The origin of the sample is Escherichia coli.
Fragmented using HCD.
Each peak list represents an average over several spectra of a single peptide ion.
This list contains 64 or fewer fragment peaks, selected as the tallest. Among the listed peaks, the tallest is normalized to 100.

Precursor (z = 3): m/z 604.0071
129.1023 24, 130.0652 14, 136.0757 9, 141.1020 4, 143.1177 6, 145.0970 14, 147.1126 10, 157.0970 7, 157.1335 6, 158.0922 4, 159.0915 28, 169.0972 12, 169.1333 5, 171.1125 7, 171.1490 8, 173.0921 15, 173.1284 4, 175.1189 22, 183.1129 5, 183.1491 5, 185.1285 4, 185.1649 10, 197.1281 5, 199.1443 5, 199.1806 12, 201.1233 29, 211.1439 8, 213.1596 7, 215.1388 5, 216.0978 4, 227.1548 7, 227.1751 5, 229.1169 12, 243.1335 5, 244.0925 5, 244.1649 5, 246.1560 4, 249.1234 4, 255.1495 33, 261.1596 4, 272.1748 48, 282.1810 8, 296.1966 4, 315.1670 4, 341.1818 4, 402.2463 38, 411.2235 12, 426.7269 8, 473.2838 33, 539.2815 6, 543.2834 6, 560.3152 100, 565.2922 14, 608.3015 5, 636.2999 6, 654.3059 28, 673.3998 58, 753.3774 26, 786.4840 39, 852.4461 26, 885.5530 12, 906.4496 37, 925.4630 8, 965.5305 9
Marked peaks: 129.1023 int(GV-CO) | 141.1020 int(PA-CO) | 143.1177 int(VA-CO) | 145.0970 a2 | 157.0970 int(GV) | 157.1335 int(AL-CO) | 158.0922 y1-NH3 | 169.0972 int(PA) | 171.1125 int(VA) | 171.1490 int(VV-CO) | 173.0921 b2 | 173.1284 int(IS-CO) | 175.1189 y1 | 183.1129 int(IS-H2O) | 185.1285 int(AL) | 185.1649 int(VL-CO) | 199.1443 int(VV) | 199.1806 int(LI-CO) | 201.1233 int(IS) | 213.1596 int(VL) | 215.1388 int(LE-CO) | 216.0978 int(SAG) | 227.1751 int(LI) | 243.1335 int(LE) | 244.0925 int(GAD) | 246.1560 y2 | 282.1810 int(PAL) | 315.1670 int(SAGV) | 341.1818 b4 | 402.2463 y4 | 411.2235 int(PALE) | 473.2838 y5 | 539.2815 int(PALEGA) | 543.2834 y6-NH3 | 560.3152 y6 | 673.3998 y7 | 786.4840 y8 | 885.5530 y9 | 925.4630 b10
Match: ATPALEGADVVLISAGVAR, probability 99%
Elemental formula: C79H136N22O26
Matched intensity: 61%
From protein: Malate dehydrogenase (mdh, P61889)
Species: Escherichia coli
Residues the ladder does not order: A1-T2, P3-A4, L5-V10, G16-V17